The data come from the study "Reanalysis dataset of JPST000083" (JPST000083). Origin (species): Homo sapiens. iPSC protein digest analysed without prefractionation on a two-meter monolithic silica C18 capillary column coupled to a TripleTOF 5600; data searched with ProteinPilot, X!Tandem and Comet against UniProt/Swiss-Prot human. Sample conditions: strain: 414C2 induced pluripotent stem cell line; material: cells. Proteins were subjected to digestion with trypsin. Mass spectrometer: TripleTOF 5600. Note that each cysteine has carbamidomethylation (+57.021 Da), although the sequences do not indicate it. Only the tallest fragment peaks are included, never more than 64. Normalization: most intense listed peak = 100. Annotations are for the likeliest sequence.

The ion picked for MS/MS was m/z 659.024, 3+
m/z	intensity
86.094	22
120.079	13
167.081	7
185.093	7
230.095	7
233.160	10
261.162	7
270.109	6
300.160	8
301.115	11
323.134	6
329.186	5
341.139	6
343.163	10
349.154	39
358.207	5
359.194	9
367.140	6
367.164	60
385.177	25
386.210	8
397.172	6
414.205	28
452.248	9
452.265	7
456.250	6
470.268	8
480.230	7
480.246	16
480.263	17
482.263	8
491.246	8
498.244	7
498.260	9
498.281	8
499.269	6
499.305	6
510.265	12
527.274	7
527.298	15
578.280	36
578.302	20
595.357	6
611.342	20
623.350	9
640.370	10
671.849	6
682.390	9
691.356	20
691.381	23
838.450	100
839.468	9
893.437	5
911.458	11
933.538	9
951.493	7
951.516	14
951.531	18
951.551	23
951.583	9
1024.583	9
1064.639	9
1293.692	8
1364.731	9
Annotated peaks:
y4 491.246
y5 +S 578.280
y6 +L 691.356
y7 +F 838.450
y8 +I 951.516
y11 +DNI 1293.692
y12 +A 1364.731
b4 385.177
b5 +I 498.260
b6 +I 611.342
b7 +A 682.390
b9 +DN 911.458
y3-H2O 358.207
y3-NH3 359.194
b4-H2O 367.164
b5-H2O 480.246
b9-H2O 893.437
internal IAD 300.160
internal ADN 301.115
internal DNI 343.163
internal DNII 456.250
L/I immonium 86.094
F immonium 120.079
Ranking:
1) (pyro)-QATTIIADNIIFLSDQTK (prob. 0.99)
Modified residues: cyclisation to pyroglutamate on the N-terminus | Formula: C88H143N21O30 | Intensity explained: 50% | Cleavages seen: 10 of 17 | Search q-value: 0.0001 | Source protein: Single-stranded DNA-binding protein, mitochondrial (SSBP1, Q04837)